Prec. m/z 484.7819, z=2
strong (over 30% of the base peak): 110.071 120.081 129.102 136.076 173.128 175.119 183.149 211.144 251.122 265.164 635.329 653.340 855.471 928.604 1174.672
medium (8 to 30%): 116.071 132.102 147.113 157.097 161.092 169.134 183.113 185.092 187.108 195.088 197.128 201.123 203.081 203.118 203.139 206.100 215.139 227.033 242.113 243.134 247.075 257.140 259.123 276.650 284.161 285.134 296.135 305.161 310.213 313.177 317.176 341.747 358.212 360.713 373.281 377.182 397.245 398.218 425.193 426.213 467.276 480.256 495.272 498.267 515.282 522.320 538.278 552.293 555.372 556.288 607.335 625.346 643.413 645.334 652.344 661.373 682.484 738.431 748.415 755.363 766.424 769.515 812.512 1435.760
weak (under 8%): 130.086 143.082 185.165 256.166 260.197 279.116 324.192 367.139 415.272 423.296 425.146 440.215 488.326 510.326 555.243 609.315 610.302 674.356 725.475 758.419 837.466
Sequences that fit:
1) PLFHGTLAL - secure
Modified residues: none
Calculated mass: 967.5491 Da
Precursor error: +0.1 ppm
Share of listed intensity explained: 33%
Cleavages seen: 7 of 8
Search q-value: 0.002
From protein: ER membrane protein complex subunit 8 (EMC8, O43402)
Measured neutral mass: 967.549 Da
Order not shown by the fragments: P1-L2
Identified fragments: 110.071 is Imm-H | 120.081 is Imm-F | 132.102 is y(1) | 183.149 is a(2) | 203.139 is y(2) | 211.144 is b(2) | 276.650 is b(5)++ | 296.135 is int. HGT | 358.212 is b(3) | 398.218 is int. LFH | 467.276 is a(4) | 495.272 is b(4) | 552.293 is b(5) | 625.346 is a(6) | 635.329 is b(6)-H2O | 653.340 is b(6) | 738.431 is a(7) | 748.415 is b(7)-H2O | 758.419 is y(7) | 766.424 is b(7) | 837.466 is b(8)

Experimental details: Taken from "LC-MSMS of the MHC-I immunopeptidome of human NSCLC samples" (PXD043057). Derived from Homo sapiens. The sample: material: lung tumor tissue; clinical group: non-small cell lung carcinoma; extract: MHC class I immunoprecipitation (W6/32), eluted peptides. Digestion enzyme: none used. The instrument in this experiment was orbitrap.